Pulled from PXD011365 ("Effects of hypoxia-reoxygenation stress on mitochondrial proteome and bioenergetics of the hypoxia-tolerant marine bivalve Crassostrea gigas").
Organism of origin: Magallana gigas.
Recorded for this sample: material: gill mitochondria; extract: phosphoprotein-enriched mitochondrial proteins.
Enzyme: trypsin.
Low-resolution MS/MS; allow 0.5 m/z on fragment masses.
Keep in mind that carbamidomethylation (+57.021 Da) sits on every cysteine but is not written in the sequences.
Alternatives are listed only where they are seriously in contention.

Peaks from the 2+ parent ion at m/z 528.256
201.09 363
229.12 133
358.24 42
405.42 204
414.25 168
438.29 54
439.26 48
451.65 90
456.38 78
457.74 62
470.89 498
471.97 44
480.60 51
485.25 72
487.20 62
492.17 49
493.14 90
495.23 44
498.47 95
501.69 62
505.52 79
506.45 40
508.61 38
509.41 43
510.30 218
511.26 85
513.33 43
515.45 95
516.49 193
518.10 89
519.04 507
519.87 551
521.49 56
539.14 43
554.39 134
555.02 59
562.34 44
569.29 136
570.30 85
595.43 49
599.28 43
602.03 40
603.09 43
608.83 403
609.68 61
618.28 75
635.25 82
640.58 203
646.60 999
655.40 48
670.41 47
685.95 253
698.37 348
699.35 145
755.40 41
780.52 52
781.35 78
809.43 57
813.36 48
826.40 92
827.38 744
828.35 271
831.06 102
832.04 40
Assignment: DIEEMYKK
Estimated probability: 99%
Theoretical neutral mass: 1054.5005 Da
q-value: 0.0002
Precursor neutral mass: 1054.497 Da
Order not shown by the fragments: none
Interpreted peaks:
201.09 363 = a2
229.12 133 = b2
358.24 42 = b3
405.42 204 = unknown
414.25 168 = y6(2+)
438.29 54 = y3
439.26 48 = unknown
451.65 90 = unknown
456.38 78 = unknown
457.74 62 = unknown
470.89 498 = y7(2+)
471.97 44 = unknown
480.60 51 = unknown
485.25 72 = unknown
487.20 62 = b4
492.17 49 = unknown
493.14 90 = unknown
495.23 44 = unknown
498.47 95 = unknown
501.69 62 = unknown
505.52 79 = unknown
506.45 40 = unknown
508.61 38 = unknown
509.41 43 = unknown
510.30 218 = unknown
511.26 85 = unknown
513.33 43 = unknown
515.45 95 = unknown
516.49 193 = unknown
518.10 89 = unknown
519.04 507 = precursor-H2O(2+)
519.87 551 = unknown
521.49 56 = unknown
539.14 43 = unknown
554.39 134 = unknown
555.02 59 = unknown
562.34 44 = unknown
569.29 136 = y4
570.30 85 = unknown
595.43 49 = unknown
599.28 43 = unknown
602.03 40 = unknown
603.09 43 = unknown
608.83 403 = unknown
609.68 61 = unknown
618.28 75 = b5
635.25 82 = unknown
640.58 203 = unknown
646.60 999 = unknown
655.40 48 = unknown
670.41 47 = unknown
685.95 253 = unknown
698.37 348 = y5
699.35 145 = y5+i
755.40 41 = unknown
780.52 52 = unknown
781.35 78 = b6
809.43 57 = y6-H2O
813.36 48 = unknown
826.40 92 = unknown
827.38 744 = y6
828.35 271 = y6+i
831.06 102 = unknown
832.04 40 = unknown